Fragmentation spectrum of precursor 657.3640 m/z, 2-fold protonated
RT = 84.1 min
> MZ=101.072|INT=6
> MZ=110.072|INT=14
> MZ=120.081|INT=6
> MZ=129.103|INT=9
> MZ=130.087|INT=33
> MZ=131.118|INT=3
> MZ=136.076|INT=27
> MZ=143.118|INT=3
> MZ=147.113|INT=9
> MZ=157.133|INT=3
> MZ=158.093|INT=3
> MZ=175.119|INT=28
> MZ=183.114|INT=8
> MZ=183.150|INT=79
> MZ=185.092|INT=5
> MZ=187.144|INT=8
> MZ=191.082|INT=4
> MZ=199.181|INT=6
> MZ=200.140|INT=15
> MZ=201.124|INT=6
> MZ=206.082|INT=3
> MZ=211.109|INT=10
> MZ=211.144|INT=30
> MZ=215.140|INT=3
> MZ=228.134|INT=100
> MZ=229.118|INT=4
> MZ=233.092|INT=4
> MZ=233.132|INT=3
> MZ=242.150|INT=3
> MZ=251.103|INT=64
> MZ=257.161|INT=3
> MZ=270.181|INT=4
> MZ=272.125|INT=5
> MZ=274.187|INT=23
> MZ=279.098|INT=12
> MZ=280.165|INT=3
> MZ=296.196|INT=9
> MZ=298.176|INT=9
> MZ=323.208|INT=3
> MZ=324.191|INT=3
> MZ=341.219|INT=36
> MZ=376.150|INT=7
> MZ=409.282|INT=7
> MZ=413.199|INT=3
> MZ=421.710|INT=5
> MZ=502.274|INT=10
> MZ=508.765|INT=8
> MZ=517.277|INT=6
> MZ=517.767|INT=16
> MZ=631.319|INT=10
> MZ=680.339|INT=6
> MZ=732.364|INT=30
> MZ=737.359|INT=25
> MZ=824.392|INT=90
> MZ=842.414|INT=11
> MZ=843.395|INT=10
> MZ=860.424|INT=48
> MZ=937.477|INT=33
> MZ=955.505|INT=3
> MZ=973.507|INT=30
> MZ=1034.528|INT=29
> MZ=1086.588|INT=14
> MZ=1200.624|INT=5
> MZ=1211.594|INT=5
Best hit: INLLQTENNVR (secure, 99%)
Modifications: none; Formula: C55H96N18O19; Bonds covered: 9 of 10; Protein match: Intermediate filament protein ifc-2 (ifc-2, Q21067); Position in protein: 223-233; Species: Caenorhabditis elegans; Precursor neutral mass: 1312.713 Da; Residues whose order the peaks leave open: none
Fragment annotation:
m/z 101.072: immonium Q
m/z 158.093: y1-17
m/z 175.119: y1
m/z 200.140: a2
m/z 211.109: b2-17
m/z 228.134: b2
m/z 257.161: y2-17
m/z 274.187: y2
m/z 323.208: b3-18
m/z 324.191: b3-17
m/z 341.219: b3
m/z 421.710: y7-18(2+)
m/z 502.274: y4
m/z 631.319: y5
m/z 732.364: y6
m/z 842.414: y7-18
m/z 843.395: y7-17
m/z 860.424: y7
m/z 955.505: y8-18
m/z 973.507: y8
m/z 1086.588: y9
m/z 1200.624: y10
Probably mixed in: DYPLSGYNEVR (2+, m/z 656.81): b2 279.098, b3 376.150, y4 517.277, y5 680.339, y6 737.359, y7 824.392, y8 937.477, y9 1034.528

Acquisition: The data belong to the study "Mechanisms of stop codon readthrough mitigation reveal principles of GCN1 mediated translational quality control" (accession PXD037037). The study covers Caenorhabditis elegans and Homo sapiens. Proteins were subjected to digestion with trypsin. Fragmentation was carried out by HCD, with Q Exactive HF as the instrument.